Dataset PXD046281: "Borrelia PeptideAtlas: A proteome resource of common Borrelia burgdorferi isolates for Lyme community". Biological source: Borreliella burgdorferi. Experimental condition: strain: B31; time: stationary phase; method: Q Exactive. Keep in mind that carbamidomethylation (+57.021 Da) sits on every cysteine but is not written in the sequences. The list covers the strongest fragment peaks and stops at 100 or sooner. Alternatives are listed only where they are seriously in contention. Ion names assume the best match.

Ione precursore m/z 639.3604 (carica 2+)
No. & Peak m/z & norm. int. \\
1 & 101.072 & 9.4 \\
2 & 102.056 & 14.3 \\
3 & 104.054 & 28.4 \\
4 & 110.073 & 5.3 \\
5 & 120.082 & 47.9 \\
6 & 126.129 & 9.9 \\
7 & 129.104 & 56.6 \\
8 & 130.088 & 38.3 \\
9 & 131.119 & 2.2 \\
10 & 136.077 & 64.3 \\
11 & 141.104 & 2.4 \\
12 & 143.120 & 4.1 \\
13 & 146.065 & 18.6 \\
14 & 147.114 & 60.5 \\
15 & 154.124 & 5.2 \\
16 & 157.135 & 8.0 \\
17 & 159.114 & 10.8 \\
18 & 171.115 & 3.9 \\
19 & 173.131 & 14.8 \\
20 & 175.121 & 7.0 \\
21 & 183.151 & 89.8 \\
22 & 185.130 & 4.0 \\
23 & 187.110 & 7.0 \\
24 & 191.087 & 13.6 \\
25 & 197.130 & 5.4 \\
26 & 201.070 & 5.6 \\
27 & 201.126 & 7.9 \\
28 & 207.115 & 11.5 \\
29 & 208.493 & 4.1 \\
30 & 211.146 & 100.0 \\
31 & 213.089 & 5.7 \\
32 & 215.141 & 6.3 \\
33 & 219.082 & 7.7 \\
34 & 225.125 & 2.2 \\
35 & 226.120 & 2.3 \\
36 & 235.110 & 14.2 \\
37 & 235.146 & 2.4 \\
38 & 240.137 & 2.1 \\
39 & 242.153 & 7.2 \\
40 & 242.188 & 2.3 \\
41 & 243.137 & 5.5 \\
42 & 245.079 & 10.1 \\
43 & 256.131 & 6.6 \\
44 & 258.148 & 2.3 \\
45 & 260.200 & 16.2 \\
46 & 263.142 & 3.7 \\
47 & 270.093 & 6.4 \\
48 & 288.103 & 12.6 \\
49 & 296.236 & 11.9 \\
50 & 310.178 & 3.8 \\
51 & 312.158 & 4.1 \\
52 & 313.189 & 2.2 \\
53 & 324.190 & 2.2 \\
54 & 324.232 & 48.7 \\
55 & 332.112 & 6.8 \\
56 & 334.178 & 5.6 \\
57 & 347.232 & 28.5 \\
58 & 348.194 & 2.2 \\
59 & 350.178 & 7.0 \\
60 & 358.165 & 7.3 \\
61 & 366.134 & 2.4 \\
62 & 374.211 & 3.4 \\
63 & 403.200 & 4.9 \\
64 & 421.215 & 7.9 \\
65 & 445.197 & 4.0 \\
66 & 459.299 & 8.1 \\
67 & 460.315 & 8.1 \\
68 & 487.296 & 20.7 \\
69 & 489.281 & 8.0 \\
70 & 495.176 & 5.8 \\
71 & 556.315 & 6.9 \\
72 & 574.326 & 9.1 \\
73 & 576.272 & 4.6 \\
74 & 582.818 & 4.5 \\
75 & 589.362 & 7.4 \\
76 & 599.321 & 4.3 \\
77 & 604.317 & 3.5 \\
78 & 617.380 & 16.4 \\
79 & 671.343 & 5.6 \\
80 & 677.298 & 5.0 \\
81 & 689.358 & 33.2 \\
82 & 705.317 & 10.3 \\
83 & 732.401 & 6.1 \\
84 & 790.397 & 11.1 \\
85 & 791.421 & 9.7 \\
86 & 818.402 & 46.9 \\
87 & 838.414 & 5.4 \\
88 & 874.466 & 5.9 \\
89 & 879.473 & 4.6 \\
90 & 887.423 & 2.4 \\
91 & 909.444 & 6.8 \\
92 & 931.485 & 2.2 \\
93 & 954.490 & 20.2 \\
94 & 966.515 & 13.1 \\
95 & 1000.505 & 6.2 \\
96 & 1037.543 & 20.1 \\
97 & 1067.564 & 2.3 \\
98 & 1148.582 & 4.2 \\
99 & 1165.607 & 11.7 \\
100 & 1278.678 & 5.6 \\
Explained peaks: no assignments
Top candidate: not identified